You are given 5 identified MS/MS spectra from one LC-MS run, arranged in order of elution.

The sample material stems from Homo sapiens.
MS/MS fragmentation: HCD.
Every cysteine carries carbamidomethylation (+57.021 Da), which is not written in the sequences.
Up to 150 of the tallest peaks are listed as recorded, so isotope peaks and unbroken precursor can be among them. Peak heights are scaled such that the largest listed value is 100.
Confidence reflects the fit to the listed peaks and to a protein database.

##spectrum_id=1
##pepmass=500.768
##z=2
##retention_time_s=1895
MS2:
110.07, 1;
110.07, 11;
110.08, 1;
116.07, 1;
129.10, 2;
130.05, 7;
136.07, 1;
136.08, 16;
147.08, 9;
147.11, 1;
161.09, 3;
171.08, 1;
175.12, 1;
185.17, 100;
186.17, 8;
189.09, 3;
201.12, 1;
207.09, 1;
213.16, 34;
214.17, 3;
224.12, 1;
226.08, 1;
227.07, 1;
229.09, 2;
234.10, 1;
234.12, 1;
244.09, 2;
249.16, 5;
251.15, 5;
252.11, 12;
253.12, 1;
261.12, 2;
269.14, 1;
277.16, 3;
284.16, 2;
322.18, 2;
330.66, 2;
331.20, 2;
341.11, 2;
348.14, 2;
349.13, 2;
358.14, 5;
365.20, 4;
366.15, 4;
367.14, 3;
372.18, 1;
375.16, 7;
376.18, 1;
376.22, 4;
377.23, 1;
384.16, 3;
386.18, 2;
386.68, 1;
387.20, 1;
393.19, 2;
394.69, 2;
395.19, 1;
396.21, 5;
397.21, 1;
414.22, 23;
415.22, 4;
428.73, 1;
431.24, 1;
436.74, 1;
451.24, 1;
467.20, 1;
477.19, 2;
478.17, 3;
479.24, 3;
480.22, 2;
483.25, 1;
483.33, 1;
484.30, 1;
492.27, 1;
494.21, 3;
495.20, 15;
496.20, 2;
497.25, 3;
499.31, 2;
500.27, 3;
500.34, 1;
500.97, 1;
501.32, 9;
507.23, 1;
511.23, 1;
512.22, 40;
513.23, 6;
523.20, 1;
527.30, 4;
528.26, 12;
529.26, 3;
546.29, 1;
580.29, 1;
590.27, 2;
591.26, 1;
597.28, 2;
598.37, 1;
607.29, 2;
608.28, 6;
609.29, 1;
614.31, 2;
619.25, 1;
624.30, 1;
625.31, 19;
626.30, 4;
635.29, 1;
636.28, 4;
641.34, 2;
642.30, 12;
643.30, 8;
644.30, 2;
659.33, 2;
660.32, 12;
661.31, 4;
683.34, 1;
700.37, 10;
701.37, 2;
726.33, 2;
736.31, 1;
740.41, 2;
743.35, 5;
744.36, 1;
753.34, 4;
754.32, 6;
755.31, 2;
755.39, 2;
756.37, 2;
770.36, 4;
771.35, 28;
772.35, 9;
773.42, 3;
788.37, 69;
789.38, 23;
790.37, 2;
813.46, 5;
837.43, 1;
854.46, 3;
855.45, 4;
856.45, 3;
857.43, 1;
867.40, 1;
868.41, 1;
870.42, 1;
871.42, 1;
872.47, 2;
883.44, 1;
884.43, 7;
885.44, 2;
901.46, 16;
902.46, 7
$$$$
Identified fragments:
m/z 147.08: y1
m/z 261.12: y2
m/z 375.16: y3
m/z 512.22: y4
m/z 625.31: y5
m/z 788.37: y6
m/z 394.69: y6^2
m/z 901.46: y7
m/z 451.24: y7^2
m/z 213.16: b2
m/z 376.22: b3
m/z 740.41: b6
m/z 854.46: b7
m/z 130.05: y1-NH3
m/z 244.09: y2-NH3
m/z 358.14: y3-NH3
m/z 494.21: y4-H2O
m/z 495.20: y4-NH3
m/z 608.28: y5-NH3
m/z 771.35: y6-NH3
m/z 386.18: y6-NH3^2
m/z 884.43: y7-NH3
m/z 837.43: b7-NH3
m/z 185.17: a2
m/z 224.12: internal HN-CO
m/z 229.09: internal NN
m/z 249.16: internal LY-CO
m/z 251.15: internal LH
m/z 252.11: internal HN
m/z 277.16: internal LY
m/z 365.20: internal LHN
m/z 366.15: internal HNN
m/z 414.22: internal YLH
m/z 479.24: internal LHNN
m/z 527.30: internal LYLH
m/z 528.26: internal YLHN
m/z 110.07: imm H
m/z 136.08: imm Y
m/z 186.17: a2 13C
m/z 214.17: b2 13C
m/z 253.12: internal HN 13C
m/z 377.23: b3 13C
m/z 386.68: y6-NH3^2 13C
m/z 395.19: y6^2 13C
m/z 415.22: internal YLH 13C
m/z 496.20: y4-NH3 13C
m/z 513.23: y4 13C
m/z 529.26: internal YLHN 13C
m/z 609.29: y5-NH3 13C
m/z 772.35: y6-NH3 13C
m/z 789.38: y6 13C
m/z 790.37: y6 13C2
m/z 885.44: y7-NH3 13C
m/z 902.46: y7 13C
Candidates, best first:
1) VLYLHNNQ - very strong, 99%
Mods: none
Calculated mass: 999.5138 Da
Backbone bonds with an ion: 7 of 7
Neutral mass: 999.521 Da
Order taken from the database: none

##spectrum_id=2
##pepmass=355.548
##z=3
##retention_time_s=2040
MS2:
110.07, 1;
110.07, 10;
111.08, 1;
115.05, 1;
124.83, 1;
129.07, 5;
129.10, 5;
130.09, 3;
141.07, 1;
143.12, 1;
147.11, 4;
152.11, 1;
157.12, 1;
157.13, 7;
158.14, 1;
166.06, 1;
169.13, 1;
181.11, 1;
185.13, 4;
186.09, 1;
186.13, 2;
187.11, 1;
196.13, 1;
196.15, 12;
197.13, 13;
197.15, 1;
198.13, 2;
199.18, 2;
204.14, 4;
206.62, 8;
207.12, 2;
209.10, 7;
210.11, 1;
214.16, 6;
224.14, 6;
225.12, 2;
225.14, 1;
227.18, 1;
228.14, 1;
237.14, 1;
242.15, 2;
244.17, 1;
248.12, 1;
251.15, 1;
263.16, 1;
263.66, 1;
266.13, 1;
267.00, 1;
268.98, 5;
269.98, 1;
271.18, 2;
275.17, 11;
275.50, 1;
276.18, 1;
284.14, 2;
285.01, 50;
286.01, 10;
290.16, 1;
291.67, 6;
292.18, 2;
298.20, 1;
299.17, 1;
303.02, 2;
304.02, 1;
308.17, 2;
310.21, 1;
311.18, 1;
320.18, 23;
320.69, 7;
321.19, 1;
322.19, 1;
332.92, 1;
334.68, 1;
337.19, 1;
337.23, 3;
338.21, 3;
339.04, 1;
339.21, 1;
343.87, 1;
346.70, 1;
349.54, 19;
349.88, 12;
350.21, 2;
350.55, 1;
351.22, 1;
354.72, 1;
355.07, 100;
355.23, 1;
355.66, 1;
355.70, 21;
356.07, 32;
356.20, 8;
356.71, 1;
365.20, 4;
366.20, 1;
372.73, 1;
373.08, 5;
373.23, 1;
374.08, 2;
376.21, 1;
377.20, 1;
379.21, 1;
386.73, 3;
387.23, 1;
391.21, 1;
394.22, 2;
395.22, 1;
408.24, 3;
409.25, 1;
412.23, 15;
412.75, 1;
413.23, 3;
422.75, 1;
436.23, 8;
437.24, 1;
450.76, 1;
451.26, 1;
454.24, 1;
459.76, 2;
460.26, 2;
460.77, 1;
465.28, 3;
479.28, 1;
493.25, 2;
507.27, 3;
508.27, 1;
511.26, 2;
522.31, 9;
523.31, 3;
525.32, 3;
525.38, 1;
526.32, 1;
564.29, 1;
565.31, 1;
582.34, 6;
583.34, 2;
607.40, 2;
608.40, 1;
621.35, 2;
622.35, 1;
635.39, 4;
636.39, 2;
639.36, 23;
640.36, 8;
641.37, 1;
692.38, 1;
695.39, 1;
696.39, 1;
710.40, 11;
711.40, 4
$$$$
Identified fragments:
m/z 147.11: y1
m/z 204.14: y2
m/z 275.17: y3
m/z 412.23: y4
m/z 206.62: y4^2
m/z 525.32: y5
m/z 263.16: y5^2
m/z 582.34: y6
m/z 291.67: y6^2
m/z 639.36: y7
m/z 320.18: y7^2
m/z 710.40: y8
m/z 242.15: b2
m/z 459.76: b10^2
m/z 129.10: y1-H2O
m/z 130.09: y1-NH3
m/z 186.13: y2-H2O
m/z 187.11: y2-NH3
m/z 394.22: y4-H2O
m/z 565.31: y6-NH3
m/z 224.14: b2-H2O
m/z 225.12: b2-NH3
m/z 338.21: b3-NH3
m/z 465.28: b5-H2O
m/z 522.31: b6-H2O
m/z 635.39: b7-H2O
m/z 386.73: b8-H2O^2
m/z 450.76: b10-H2O^2
m/z 214.16: a2
m/z 349.54: prec-H2O^3
m/z 115.05: internal GG
m/z 129.07: internal AG
m/z 157.13: internal LA-CO
m/z 181.11: internal HA-CO
m/z 185.13: internal LA
m/z 186.09: internal AGG
m/z 199.18: internal LL-CO
m/z 209.10: internal HA
m/z 227.18: internal LL
m/z 228.14: internal GGL
m/z 251.15: internal LH
m/z 266.13: internal HAG
m/z 299.17: internal LAGG
m/z 308.17: internal GLH
m/z 322.19: internal LHA
m/z 355.23: internal LLAG
m/z 365.20: internal GGLH
m/z 379.21: internal GLHA
m/z 110.07: imm H
m/z 111.08: imm H 13C
m/z 158.14: internal LA-CO 13C
m/z 207.12: y4^2 13C
m/z 210.11: internal HA 13C
m/z 225.14: b2-H2O 13C
m/z 276.18: y3 13C
m/z 292.18: y6^2 13C
m/z 320.69: y7^2 13C
m/z 321.19: y7^2 13C2
m/z 339.21: b3-NH3 13C
m/z 349.88: prec-H2O^3 13C
m/z 350.21: prec-H2O^3 13C2
m/z 350.55: prec-H2O^3 13C3
m/z 366.20: internal GGLH 13C
m/z 387.23: b8-H2O^2 13C
m/z 395.22: y4-H2O 13C
m/z 413.23: y4 13C
m/z 451.26: b10-H2O^2 13C
m/z 460.26: b10^2 13C
m/z 460.77: b10^2 13C2
m/z 523.31: b6-H2O 13C
m/z 526.32: y5 13C
m/z 636.39: b7-H2O 13C
m/z 640.36: y7 13C
m/z 641.37: y7 13C2
m/z 711.40: y8 13C
Candidates, best first:
1) QLLAGGLHAGK - very strong, 99%
Mods: none
Calculated mass: 1063.6138 Da
Backbone bonds with an ion: 9 of 10
Species: Homo sapiens
Neutral mass: 1063.622 Da
Order taken from the database: Q1-L2

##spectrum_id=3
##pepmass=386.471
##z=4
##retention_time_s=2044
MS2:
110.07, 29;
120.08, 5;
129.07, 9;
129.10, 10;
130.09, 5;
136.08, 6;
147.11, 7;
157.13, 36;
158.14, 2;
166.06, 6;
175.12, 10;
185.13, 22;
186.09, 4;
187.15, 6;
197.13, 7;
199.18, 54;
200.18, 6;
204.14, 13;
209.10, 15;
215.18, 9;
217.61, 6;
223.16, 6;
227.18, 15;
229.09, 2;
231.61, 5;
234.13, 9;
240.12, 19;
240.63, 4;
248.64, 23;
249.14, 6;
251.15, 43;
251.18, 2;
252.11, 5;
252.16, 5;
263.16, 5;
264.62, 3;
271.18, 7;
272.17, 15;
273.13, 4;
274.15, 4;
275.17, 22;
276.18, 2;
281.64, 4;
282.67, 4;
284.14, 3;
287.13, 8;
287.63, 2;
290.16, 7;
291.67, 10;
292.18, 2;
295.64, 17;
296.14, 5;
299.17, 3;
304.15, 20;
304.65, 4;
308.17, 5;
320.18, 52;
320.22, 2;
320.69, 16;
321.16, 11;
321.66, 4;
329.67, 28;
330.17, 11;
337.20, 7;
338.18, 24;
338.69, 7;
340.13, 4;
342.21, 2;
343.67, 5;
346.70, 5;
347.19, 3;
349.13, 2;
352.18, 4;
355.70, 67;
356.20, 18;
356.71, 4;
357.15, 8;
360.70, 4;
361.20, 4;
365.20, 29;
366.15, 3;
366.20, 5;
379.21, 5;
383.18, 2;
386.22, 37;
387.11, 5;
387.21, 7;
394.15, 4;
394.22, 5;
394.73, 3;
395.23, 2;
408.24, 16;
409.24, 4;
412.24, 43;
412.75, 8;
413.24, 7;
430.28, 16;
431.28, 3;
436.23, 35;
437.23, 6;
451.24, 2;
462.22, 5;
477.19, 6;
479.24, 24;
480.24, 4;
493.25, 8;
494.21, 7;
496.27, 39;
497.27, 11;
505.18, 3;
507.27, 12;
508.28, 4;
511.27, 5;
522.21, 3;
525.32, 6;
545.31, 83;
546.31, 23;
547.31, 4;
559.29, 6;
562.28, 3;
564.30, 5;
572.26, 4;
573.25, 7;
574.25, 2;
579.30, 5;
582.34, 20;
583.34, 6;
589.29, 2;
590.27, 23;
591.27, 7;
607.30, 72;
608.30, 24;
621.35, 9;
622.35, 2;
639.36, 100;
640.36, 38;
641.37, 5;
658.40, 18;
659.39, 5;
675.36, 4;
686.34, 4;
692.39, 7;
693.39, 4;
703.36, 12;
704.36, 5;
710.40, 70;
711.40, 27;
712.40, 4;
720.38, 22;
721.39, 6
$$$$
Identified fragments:
m/z 147.11: y1
m/z 204.14: y2
m/z 275.17: y3
m/z 412.24: y4
m/z 525.32: y5
m/z 263.16: y5^2
m/z 582.34: y6
m/z 291.67: y6^2
m/z 639.36: y7
m/z 320.18: y7^2
m/z 710.40: y8
m/z 355.70: y8^2
m/z 251.15: b2
m/z 365.20: b3
m/z 479.24: b4
m/z 240.12: b4^2
m/z 607.30: b5
m/z 304.15: b5^2
m/z 720.38: b6
m/z 360.70: b6^2
m/z 129.10: y1-H2O
m/z 130.09: y1-NH3
m/z 394.22: y4-H2O
m/z 347.19: y8-NH3^2
m/z 462.22: b4-NH3
m/z 231.61: b4-NH3^2
m/z 589.29: b5-H2O
m/z 590.27: b5-NH3
m/z 295.64: b5-NH3^2
m/z 703.36: b6-NH3
m/z 352.18: b6-NH3^2
m/z 408.24: b7-H2O^2
m/z 223.16: a2
m/z 337.20: a3
m/z 451.24: a4
m/z 579.30: a5
m/z 692.39: a6
m/z 129.07: internal AG
m/z 157.13: internal LA-CO
m/z 185.13: internal LA
m/z 186.09: internal AGG
m/z 199.18: internal LL-CO
m/z 209.10: internal HA
m/z 227.18: internal LL
m/z 229.09: internal NN
m/z 252.11: internal HN
m/z 299.17: internal LAGG
m/z 308.17: internal GLH
m/z 357.15: internal NNQ
m/z 366.15: internal HNN
m/z 379.21: internal GLHA
m/z 110.07: imm H
m/z 158.14: internal LA-CO 13C
m/z 200.18: internal LL-CO 13C
m/z 240.63: b4^2 13C
m/z 252.16: b2 13C
m/z 276.18: y3 13C
m/z 292.18: y6^2 13C
m/z 296.14: b5-NH3^2 13C
m/z 304.65: b5^2 13C
m/z 320.69: y7^2 13C
m/z 356.20: y8^2 13C
m/z 356.71: y8^2 13C2
m/z 361.20: b6^2 13C
m/z 366.20: b3 13C
m/z 395.23: y4-H2O 13C
m/z 413.24: y4 13C
m/z 480.24: b4 13C
m/z 583.34: y6 13C
m/z 591.27: b5-NH3 13C
m/z 608.30: b5 13C
m/z 640.36: y7 13C
m/z 641.37: y7 13C2
m/z 693.39: a6 13C
m/z 704.36: b6-NH3 13C
m/z 711.40: y8 13C
m/z 712.40: y8 13C2
m/z 721.39: b6 13C
Candidates, best first:
1) LHNNQLLAGGLHAGK - very strong, 99%
Mods: none
Calculated mass: 1541.8427 Da
Backbone bonds with an ion: 13 of 14
Species: Homo sapiens
Neutral mass: 1541.855 Da
Order taken from the database: L1-H2

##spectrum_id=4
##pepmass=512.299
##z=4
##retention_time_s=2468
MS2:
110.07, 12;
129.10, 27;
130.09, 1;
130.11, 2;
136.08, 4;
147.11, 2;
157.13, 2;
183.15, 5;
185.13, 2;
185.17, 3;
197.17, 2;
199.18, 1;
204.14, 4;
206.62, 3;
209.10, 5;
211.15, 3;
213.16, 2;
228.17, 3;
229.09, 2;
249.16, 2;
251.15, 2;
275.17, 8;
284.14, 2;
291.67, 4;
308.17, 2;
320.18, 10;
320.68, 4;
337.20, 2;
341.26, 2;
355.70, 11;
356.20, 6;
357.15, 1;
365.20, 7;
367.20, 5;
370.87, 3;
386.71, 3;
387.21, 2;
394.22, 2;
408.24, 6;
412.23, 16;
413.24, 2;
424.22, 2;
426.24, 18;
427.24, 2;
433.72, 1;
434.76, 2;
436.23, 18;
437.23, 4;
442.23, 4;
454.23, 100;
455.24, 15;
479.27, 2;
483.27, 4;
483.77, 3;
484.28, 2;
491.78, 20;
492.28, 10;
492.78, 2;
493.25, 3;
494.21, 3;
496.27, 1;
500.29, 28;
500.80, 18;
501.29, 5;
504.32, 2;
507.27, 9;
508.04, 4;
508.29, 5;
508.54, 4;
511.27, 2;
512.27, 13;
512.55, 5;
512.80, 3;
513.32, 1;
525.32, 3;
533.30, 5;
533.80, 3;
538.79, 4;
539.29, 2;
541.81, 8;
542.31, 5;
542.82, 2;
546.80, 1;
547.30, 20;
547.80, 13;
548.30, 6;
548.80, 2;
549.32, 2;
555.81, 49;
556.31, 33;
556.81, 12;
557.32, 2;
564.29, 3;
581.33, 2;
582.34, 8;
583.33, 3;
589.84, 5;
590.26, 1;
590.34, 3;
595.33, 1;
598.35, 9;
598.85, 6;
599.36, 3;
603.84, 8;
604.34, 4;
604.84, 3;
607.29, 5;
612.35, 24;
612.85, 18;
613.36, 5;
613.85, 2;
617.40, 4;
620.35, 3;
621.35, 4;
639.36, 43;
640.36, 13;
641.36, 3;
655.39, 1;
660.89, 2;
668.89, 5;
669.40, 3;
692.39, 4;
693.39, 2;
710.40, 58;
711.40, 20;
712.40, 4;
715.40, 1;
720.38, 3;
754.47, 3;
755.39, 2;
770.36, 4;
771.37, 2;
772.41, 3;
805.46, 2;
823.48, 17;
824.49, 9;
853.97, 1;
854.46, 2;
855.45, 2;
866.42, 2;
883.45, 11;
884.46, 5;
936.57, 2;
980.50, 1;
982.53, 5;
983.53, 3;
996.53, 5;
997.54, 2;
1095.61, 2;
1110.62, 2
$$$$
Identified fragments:
m/z 147.11: y1
m/z 204.14: y2
m/z 275.17: y3
m/z 412.23: y4
m/z 206.62: y4^2
m/z 525.32: y5
m/z 582.34: y6
m/z 291.67: y6^2
m/z 639.36: y7
m/z 320.18: y7^2
m/z 710.40: y8
m/z 355.70: y8^2
m/z 823.48: y9
m/z 936.57: y10
m/z 589.84: y12^2
m/z 228.17: b2
m/z 341.26: b3
m/z 504.32: b4
m/z 617.40: b5
m/z 754.47: b6
m/z 434.76: b7^2
m/z 491.78: b8^2
m/z 555.81: b9^2
m/z 370.87: b9^3
m/z 612.35: b10^2
m/z 668.89: b11^2
m/z 129.10: y1-H2O
m/z 130.09: y1-NH3
m/z 394.22: y4-H2O
m/z 508.29: y5-NH3
m/z 581.33: y12-NH3^2
m/z 211.15: b2-NH3
m/z 483.27: b8-NH3^2
m/z 546.80: b9-H2O^2
m/z 547.30: b9-NH3^2
m/z 603.84: b10-NH3^2
m/z 508.04: prec-NH3^4
m/z 157.13: internal LA-CO
m/z 185.13: internal LA
m/z 185.17: internal VL-CO
m/z 209.10: internal HA
m/z 213.16: internal VL
m/z 229.09: internal NN
m/z 251.15: internal LH
m/z 308.17: internal GLH
m/z 357.15: internal NNQ
m/z 365.20: internal LHN
m/z 494.21: internal HNNQ
m/z 110.07: imm H
m/z 136.08: imm Y
m/z 130.11: y1-H2O 13C
m/z 320.68: y7^2 13C
m/z 356.20: y8^2 13C
m/z 413.24: y4 13C
m/z 483.77: b8-NH3^2 13C
m/z 492.28: b8^2 13C
m/z 492.78: b8^2 13C2
m/z 547.80: b9-NH3^2 13C
m/z 548.30: b9-NH3^2 13C2
m/z 548.80: b9-NH3^2 13C3
m/z 556.31: b9^2 13C
m/z 556.81: b9^2 13C2
m/z 557.32: b9^2 13C3
m/z 590.34: y12^2 13C
m/z 604.34: b10-NH3^2 13C
m/z 604.84: b10-NH3^2 13C2
m/z 612.85: b10^2 13C
m/z 613.36: b10^2 13C2
m/z 640.36: y7 13C
m/z 641.36: y7 13C2
m/z 669.40: b11^2 13C
m/z 711.40: y8 13C
m/z 712.40: y8 13C2
m/z 824.49: y9 13C
Candidates, best first:
1) KVLYLHNNQLLAGGLHAGK - very strong, 99%
Mods: none
Calculated mass: 2045.1534 Da
Backbone bonds with an ion: 17 of 18
Species: Homo sapiens
Neutral mass: 2045.167 Da
Order taken from the database: K1-V2

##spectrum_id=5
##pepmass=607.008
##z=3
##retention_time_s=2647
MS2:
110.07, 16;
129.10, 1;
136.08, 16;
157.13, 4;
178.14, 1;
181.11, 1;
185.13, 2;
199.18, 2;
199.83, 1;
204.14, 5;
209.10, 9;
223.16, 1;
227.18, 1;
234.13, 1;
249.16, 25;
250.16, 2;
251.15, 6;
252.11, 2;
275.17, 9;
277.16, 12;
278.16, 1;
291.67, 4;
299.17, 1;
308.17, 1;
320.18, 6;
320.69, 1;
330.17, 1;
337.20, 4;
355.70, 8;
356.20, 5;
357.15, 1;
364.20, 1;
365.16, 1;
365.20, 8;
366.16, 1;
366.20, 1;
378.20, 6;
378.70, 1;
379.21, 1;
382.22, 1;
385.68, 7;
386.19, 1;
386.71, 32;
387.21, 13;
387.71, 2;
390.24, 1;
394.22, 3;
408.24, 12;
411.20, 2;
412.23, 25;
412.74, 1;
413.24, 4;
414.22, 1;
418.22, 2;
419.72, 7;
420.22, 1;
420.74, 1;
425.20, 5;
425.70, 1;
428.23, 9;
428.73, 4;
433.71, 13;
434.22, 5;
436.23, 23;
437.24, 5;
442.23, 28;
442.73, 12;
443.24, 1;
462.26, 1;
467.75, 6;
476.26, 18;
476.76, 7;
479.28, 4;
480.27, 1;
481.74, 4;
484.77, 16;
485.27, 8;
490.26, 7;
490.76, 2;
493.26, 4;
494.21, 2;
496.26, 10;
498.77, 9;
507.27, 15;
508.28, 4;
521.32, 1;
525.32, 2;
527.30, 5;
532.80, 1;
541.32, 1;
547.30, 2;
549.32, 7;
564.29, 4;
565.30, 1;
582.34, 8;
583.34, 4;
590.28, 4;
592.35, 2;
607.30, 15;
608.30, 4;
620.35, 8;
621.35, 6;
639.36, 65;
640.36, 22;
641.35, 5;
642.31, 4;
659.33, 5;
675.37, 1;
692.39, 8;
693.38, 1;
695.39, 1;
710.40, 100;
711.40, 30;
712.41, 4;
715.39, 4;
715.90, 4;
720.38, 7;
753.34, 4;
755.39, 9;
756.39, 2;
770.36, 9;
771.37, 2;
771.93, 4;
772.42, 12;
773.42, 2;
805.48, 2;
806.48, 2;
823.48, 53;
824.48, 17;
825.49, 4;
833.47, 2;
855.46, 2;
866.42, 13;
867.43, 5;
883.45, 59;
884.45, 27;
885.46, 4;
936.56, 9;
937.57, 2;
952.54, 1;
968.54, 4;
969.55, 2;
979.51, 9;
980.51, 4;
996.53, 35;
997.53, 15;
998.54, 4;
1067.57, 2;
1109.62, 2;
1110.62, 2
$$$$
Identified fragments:
m/z 204.14: y2
m/z 275.17: y3
m/z 412.23: y4
m/z 525.32: y5
m/z 582.34: y6
m/z 291.67: y6^2
m/z 639.36: y7
m/z 320.18: y7^2
m/z 710.40: y8
m/z 355.70: y8^2
m/z 823.48: y9
m/z 936.56: y10
m/z 715.39: y14^2
m/z 771.93: y15^2
m/z 277.16: b2
m/z 390.24: b3
m/z 527.30: b4
m/z 755.39: b6
m/z 378.20: b6^2
m/z 883.45: b7
m/z 442.23: b7^2
m/z 996.53: b8
m/z 498.77: b8^2
m/z 1109.62: b9
m/z 129.10: y1-H2O
m/z 394.22: y4-H2O
m/z 866.42: b7-NH3
m/z 433.71: b7-NH3^2
m/z 979.51: b8-NH3
m/z 490.26: b8-NH3^2
m/z 695.39: b13-H2O^2
m/z 249.16: a2
m/z 855.46: a7
m/z 968.54: a8
m/z 157.13: internal LA-CO
m/z 181.11: internal HA-CO
m/z 185.13: internal LA
m/z 199.18: internal LL-CO
m/z 209.10: internal HA
m/z 223.16: internal LH-CO
m/z 227.18: internal LL
m/z 251.15: internal LH
m/z 252.11: internal HN
m/z 299.17: internal LAGG
m/z 308.17: internal GLH
m/z 357.15: internal NNQ
m/z 365.20: internal LHN
m/z 366.16: internal HNN
m/z 379.21: internal GLHA
m/z 414.22: internal YLH
m/z 494.21: internal HNNQ
m/z 110.07: imm H
m/z 136.08: imm Y
m/z 250.16: a2 13C
m/z 278.16: b2 13C
m/z 320.69: y7^2 13C
m/z 356.20: y8^2 13C
m/z 366.20: internal LHN 13C
m/z 378.70: b6^2 13C
m/z 413.24: y4 13C
m/z 434.22: b7-NH3^2 13C
m/z 442.73: b7^2 13C
m/z 490.76: b8-NH3^2 13C
m/z 583.34: y6 13C
m/z 640.36: y7 13C
m/z 711.40: y8 13C
m/z 712.41: y8 13C2
m/z 715.90: y14^2 13C
m/z 756.39: b6 13C
m/z 824.48: y9 13C
m/z 825.49: y9 13C2
m/z 867.43: b7-NH3 13C
m/z 884.45: b7 13C
m/z 885.46: b7 13C2
m/z 937.57: y10 13C
m/z 969.55: a8 13C
m/z 980.51: b8-NH3 13C
m/z 997.53: b8 13C
m/z 998.54: b8 13C2
m/z 1110.62: b9 13C
Candidates, best first:
1) LYLHNNQLLAGGLHAGK - very strong, 99%
Mods: none
Calculated mass: 1817.9901 Da
Backbone bonds with an ion: 13 of 16
Species: Homo sapiens
Neutral mass: 1818.002 Da
Order taken from the database: L1-Y2, G16-K17